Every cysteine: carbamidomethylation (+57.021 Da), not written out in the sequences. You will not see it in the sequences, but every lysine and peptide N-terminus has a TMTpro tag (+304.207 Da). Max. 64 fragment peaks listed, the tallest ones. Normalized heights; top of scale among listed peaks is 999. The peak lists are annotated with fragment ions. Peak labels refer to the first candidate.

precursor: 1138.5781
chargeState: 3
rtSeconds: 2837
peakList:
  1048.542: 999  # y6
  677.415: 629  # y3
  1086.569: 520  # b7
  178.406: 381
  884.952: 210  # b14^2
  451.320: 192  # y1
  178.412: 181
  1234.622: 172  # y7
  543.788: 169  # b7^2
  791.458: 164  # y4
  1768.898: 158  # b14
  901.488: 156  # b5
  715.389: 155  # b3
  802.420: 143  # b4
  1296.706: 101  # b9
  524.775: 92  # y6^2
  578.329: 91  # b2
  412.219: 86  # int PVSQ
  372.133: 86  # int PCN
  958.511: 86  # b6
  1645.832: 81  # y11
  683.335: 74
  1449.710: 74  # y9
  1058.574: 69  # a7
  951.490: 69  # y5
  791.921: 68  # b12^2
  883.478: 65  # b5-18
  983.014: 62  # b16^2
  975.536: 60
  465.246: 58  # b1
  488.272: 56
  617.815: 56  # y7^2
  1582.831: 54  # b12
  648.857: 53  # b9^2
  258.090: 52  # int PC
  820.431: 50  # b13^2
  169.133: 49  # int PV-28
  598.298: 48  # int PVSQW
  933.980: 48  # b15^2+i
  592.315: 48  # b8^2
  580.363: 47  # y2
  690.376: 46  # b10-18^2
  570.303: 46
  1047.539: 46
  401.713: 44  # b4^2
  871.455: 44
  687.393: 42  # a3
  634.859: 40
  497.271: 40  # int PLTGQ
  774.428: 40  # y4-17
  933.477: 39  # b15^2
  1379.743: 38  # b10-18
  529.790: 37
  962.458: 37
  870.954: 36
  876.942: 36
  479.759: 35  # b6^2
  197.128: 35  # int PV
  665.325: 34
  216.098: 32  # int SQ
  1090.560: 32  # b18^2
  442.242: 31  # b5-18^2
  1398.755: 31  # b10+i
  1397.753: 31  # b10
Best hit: CLHSVGQPLTGQGEPVSQWPCNPEK (prob. 99%)
Calculated monoisotopic mass: 3412.7153 Da; Explained intensity: 84%; Backbone bonds with an ion: 22 of 24; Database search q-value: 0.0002; Neutral mass: 3412.712 Da; Residues whose order the peaks leave open: G11-Q12, S17-Q18

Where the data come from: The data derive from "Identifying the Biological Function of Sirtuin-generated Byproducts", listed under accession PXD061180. Biological source: Homo sapiens. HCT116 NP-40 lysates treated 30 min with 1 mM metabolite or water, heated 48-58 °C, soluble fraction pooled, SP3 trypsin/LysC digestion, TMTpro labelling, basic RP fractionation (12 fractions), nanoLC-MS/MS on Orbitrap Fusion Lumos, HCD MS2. Conditions of this sample: strain: HCT116; material: cell lysate; extract: soluble fraction after 48-58 °C heat gradient; multiplexed treatments: water control, O-acetyl-ADP-ribose, ADP-ribose, nicotinamide, NAD, AMP (1 mM each). enzyme=trypsin. Spectra were acquired by HCD fragmentation; the instrument was Orbitrap Fusion Lumos.